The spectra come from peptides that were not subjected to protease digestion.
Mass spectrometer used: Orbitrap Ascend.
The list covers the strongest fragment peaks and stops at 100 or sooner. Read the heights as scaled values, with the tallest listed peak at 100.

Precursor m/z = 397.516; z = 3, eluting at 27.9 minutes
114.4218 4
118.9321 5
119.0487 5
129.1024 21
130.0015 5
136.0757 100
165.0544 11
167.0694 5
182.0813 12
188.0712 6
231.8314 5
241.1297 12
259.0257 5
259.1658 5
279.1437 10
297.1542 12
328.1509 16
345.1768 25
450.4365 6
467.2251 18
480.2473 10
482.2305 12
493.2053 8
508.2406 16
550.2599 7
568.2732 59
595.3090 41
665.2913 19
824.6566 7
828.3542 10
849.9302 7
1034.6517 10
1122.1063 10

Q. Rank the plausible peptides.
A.
1. KTDYDTREY (99%)

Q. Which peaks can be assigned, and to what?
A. {"136.0757": "immonium Y", "182.0813": "y1", "328.1509": "b3-NH3", "345.1768": "b3", "467.2251": "y3", "480.2473": "a4", "508.2406": "b4", "550.2599": "y4-H2O", "568.2732": "y4", "665.2913": "y5-H2O", "828.3542": "y6-H2O"}